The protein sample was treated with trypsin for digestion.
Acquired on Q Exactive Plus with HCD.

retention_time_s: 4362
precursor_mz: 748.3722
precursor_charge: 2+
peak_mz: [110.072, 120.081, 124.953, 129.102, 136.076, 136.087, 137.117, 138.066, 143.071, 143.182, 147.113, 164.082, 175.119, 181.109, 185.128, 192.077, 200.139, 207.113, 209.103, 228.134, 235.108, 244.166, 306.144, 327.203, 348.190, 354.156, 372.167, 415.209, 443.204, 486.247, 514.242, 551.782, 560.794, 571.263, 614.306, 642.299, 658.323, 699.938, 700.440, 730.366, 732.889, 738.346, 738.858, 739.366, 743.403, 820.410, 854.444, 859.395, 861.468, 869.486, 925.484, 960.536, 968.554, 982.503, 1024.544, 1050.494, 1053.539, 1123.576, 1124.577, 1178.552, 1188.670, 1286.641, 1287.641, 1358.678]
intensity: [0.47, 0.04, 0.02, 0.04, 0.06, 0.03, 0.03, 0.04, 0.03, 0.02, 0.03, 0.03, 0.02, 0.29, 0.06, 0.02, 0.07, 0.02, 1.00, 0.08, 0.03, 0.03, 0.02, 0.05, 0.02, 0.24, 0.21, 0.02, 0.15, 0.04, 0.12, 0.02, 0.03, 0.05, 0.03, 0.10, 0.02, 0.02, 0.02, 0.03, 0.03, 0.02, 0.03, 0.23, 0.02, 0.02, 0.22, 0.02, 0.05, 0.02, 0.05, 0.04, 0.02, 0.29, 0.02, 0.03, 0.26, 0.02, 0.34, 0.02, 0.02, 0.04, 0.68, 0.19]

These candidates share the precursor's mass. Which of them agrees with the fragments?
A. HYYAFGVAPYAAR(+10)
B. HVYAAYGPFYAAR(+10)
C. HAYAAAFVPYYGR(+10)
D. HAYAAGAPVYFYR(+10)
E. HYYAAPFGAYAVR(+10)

Answer D: HAYAAGAPVYFYR(+10). Matched fragment ions of the b and y series: 3 for A, 4 for B, 10 for C, 16 for D and 3 for E.

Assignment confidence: firm, 99%
Ions assigned: b2 at 209.10 | y11 at 1287.64 | imm(H) at 110.07 | y10 at 1124.58 | y8 at 982.50 | a2 at 181.11 | y9 at 1053.54 | b3-H2O at 354.16 | y6 at 854.44 | b3 at 372.17 | y12 at 1358.68 | b4 at 443.20 | b5 at 514.24 | b7 at 642.30 | y1 at 185.13 | imm(Y) at 136.08 | y7 at 925.48 | b6 at 571.26 | imm(F) at 120.08 | a5 at 486.25 | a7 at 614.31 | internal AY at 235.11 | internal AY-CO at 207.11 | y4 at 658.32 | y2 at 348.19 | a4 at 415.21 | internal AYA at 306.14 | b9-H2O at 820.41